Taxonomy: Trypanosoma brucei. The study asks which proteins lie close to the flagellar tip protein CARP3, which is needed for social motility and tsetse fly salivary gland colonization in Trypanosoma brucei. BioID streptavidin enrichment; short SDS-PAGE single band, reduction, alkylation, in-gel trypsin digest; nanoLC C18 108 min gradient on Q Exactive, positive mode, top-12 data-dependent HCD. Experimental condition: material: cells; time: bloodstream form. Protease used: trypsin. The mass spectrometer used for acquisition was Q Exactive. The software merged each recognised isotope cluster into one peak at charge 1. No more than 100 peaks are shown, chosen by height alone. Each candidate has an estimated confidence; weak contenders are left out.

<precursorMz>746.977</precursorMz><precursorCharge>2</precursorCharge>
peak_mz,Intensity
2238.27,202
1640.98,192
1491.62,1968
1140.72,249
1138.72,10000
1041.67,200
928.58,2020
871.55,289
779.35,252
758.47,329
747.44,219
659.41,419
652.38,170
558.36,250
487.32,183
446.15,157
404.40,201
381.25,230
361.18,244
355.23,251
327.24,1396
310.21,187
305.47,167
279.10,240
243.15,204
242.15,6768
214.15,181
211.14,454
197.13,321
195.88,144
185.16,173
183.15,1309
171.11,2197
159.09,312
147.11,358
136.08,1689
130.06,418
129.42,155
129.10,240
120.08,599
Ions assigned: [(147.11, "y1"), (487.32, "y4"), (558.36, "y5"), (659.41, "y6"), (758.47, "y7"), (871.55, "y8"), (928.58, "y9"), (1041.67, "y10"), (1138.72, "y11"), (171.11, "b2"), (242.15, "b3"), (355.23, "b4"), (129.10, "y1-H2O"), (214.15, "a3"), (327.24, "a4"), (183.15, "int LP-CO"), (211.14, "int LP"), (381.25, "int LPIG"), (243.15, "b3 isotope")]
Possible peptides:
#1 IGALPIGLVTANLLK (confidence 0.99)
Calculated monoisotopic mass: 1491.9389 Da; Matched intensity: 77%; Backbone bonds with an ion: 11 of 14; Source protein: Uncharacterized protein (Tb11.01.1540, Q383V1); Organism: Trypanosoma brucei; Neutral mass: 1491.939 Da; Order not shown by the fragments: I1-G2, N12-L14